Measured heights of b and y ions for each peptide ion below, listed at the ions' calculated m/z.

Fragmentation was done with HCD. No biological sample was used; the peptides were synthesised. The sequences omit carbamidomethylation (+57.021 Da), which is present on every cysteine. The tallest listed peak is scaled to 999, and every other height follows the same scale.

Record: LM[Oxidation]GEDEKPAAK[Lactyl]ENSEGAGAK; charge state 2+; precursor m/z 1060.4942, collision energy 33
[147.11,66] "y1"
[218.15,34] "y2"
[261.13,81] "b2"
[275.17,146] "y3"
[318.15,46] "b3"
[346.21,58] "y4"
[403.23,190] "y5"
[447.19,62] "b4"
[532.27,51] "y6"
[562.22,64] "b5"
[619.30,93] "y7"
[651.32,65] "y13++"
[691.26,48] "b6"
[715.37,71] "y14++"
[733.35,126] "y8"
[779.89,38] "y15++"
[819.36,58] "b7"
[837.40,18] "y16++"
[862.39,121] "y9"
[930.43,86] "y18++"
[987.44,35] "b19++"
[987.45,35] "b9"
[1003.95,32] "y19++"
[1058.48,24] "b10"
[1062.51,144] "y10"
[1133.54,138] "y11"
[1204.58,70] "y12"
[1258.60,16] "b11"
[1301.63,999] "y13"
[1387.64,13] "b12"
[1429.73,83] "y14"
[1501.68,16] "b13"
[1558.77,58] "y15"
[1673.80,32] "y16"
[1859.86,25] "y18"

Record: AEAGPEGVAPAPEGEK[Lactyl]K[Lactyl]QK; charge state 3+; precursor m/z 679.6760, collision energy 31
[147.11,225] "y1"
[201.09,266] "b2"
[272.12,36] "b3"
[275.17,60] "y2"
[329.15,59] "b4"
[338.21,23] "y4++"
[426.20,13] "b5"
[431.24,19] "y6++"
[475.29,107] "y3"
[544.29,999] "y8++"
[555.24,11] "b6"
[579.80,53] "y9++"
[612.26,80] "b7"
[628.33,92] "y10++"
[663.85,102] "y11++"
[675.40,97] "y4"
[711.33,231] "b8"
[741.89,8] "y13++"
[782.37,202] "b9"
[804.45,30] "y5"
[854.94,14] "y15++"
[861.47,298] "y6"
[879.42,13] "b10"
[883.45,7] "y16++"
[950.46,138] "b11"
[990.51,60] "y7"
[1047.51,4] "b12"
[1087.56,325] "y8"
[1158.60,73] "y9"
[1255.65,79] "y10"
[1326.69,26] "y11"

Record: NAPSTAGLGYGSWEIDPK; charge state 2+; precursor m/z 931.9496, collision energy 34
[147.11,503] "y1"
[186.09,210] "b2"
[244.17,304] "y2"
[471.22,381] "b5"
[542.26,794] "b6"
[839.41,225] "y16++"
[874.43,999] "y7"
[1076.50,351] "b12"
[1094.52,956] "y9"
[1264.62,256] "y11"
[1321.64,478] "y12"

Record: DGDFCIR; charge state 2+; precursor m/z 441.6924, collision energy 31
[173.06,559] "b2"
[175.12,583] "y1"
[288.08,270] "b3"
[288.20,448] "y2"
[298.15,172] "y4++"
[355.67,7] "y5++"
[384.18,2] "y6++"
[435.15,55] "b4"
[448.23,794] "y3"
[595.30,999] "y4"
[710.33,499] "y5"
[767.35,106] "y6"

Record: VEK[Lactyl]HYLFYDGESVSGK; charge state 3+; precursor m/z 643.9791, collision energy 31
[147.11,618] "y1"
[204.13,236] "y2"
[215.12,306] "b3++"
[229.12,239] "b2"
[291.17,748] "y3"
[332.17,127] "y7++"
[365.18,39] "b5++"
[390.23,187] "y4"
[421.72,67] "b6++"
[429.23,24] "b3"
[477.27,300] "y5"
[495.26,112] "b7++"
[566.29,325] "b4"
[606.31,188] "y6"
[663.33,764] "y7"
[729.36,478] "b5"
[778.36,999] "y8"
[842.44,487] "b6"
[941.42,451] "y9"
[989.51,242] "b7"
[1152.57,37] "b8"
[1201.57,64] "y11"
[1267.60,12] "b9"

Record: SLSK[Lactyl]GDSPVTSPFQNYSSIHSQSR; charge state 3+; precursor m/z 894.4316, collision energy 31
[175.12,700] "y1"
[201.12,975] "b2"
[262.15,384] "y2"
[288.16,619] "b3"
[307.65,33] "y5++"
[374.18,64] "b7++"
[390.21,200] "y3"
[451.23,97] "y8++"
[472.24,82] "b9++"
[477.24,559] "y4"
[488.27,89] "b4"
[532.76,110] "y9++"
[545.29,75] "b5"
[589.78,205] "y10++"
[614.30,986] "y5"
[653.81,38] "y11++"
[660.32,109] "b6"
[727.34,140] "y12++"
[727.38,105] "y6"
[747.35,127] "b7"
[775.87,805] "y13++"
[809.39,89] "b15++"
[814.42,286] "y7"
[819.39,326] "y14++"
[869.91,250] "y15++"
[901.45,604] "y8"
[919.45,284] "y16++"
[943.47,28] "b9"
[967.97,999] "y17++"
[1011.49,266] "y18++"
[1044.52,15] "b10"
[1064.51,420] "y9"
[1069.00,79] "y19++"
[1097.51,429] "y20++"
[1178.55,585] "y10"
[1197.57,59] "y21++"
[1241.09,39] "y22++"
[1306.61,137] "y11"
[1375.67,14] "b13"
[1453.68,55] "y12"
[1550.73,399] "y13"
[1637.77,77] "y14"
[1738.81,121] "y15"
[1780.84,13] "b16"
[1837.88,18] "y16"
[1934.94,23] "y17"

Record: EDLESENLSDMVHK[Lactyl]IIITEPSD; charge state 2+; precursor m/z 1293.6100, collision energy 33
[221.08,217] "y2"
[245.08,141] "b2"
[318.13,999] "y3"
[358.16,106] "b3"
[850.38,31] "b14++"
[1499.63,54] "b13"
[1699.75,39] "b14"
[1812.83,66] "b15"
[1925.92,35] "b16"